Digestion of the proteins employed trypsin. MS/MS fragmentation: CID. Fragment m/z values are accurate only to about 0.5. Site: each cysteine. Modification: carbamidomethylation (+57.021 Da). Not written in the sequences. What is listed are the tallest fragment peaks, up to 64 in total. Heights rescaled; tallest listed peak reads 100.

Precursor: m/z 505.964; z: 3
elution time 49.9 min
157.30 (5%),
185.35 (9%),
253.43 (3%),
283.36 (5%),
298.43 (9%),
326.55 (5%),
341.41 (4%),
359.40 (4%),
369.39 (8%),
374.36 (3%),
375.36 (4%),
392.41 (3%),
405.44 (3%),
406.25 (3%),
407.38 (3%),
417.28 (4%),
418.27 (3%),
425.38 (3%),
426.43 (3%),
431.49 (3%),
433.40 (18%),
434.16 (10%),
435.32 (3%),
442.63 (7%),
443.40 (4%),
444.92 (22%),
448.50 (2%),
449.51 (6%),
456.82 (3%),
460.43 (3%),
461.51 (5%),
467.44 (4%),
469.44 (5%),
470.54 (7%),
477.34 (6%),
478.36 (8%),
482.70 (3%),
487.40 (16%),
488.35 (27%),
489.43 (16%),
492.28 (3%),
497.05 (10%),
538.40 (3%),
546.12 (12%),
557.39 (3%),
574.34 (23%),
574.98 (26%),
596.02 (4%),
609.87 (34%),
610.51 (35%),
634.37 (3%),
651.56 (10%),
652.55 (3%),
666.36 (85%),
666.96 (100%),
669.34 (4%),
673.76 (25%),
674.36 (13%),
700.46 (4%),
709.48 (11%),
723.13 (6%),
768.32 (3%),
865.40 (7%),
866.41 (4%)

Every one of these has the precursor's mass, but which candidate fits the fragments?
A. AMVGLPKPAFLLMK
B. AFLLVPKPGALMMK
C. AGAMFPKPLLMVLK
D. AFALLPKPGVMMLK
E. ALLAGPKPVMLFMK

E, namely ALLAGPKPVMLFMK. Matched b and y ions per candidate: 6 for A, 5 for B, 6 for C, 3 for D and 20 for E.

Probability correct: 99%
Fragment assignments: a2 at 157.30 | b2 or b4++ at 185.35 | b3 at 298.43 | b4 at 369.39 | y3 at 425.38 | b5 at 426.43 | y7++ at 433.40 | y12+++ at 444.92 | y4 at 538.40 | y9++ at 546.12 | y10++ at 574.34 | y11++ at 609.87 | b7 at 651.56 | b7 M+1 at 652.55 | y12++ at 666.36 | y5 at 669.34 | y13++ at 723.13